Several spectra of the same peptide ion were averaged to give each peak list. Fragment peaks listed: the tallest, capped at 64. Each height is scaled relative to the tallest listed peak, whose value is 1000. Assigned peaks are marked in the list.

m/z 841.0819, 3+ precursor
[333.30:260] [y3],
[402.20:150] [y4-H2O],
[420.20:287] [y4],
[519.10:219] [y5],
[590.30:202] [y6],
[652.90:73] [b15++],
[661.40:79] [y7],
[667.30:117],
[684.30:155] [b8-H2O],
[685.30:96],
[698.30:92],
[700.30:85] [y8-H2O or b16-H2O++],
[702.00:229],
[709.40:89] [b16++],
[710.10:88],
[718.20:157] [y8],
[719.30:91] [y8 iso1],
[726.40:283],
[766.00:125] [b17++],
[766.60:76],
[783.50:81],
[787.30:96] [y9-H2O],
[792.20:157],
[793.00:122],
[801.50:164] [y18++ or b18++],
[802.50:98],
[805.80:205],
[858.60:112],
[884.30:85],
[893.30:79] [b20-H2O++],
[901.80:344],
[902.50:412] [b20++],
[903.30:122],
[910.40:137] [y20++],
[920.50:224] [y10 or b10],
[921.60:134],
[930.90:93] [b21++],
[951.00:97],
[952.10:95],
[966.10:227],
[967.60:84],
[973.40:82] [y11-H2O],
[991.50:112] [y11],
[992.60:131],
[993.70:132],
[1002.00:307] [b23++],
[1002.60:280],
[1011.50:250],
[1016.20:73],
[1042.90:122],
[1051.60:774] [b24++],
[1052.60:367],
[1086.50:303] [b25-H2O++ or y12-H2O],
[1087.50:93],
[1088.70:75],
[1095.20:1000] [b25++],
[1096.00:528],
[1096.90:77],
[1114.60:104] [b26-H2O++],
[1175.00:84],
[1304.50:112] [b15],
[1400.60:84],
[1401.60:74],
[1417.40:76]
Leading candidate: NGGTATTVSMGNGGVLLADSGAAVSGTR - highly likely
Intensity explained: 53%; Bond coverage: 10 of 27; Protein: Antigen 43 (flu, P39180); Order not fixed by the main ion series: N1-V8, S9-V15, A18-S20, G26-R28

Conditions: The sample is from Escherichia coli. Fragmentation method: CID. Fragment tolerance: 0.5 m/z.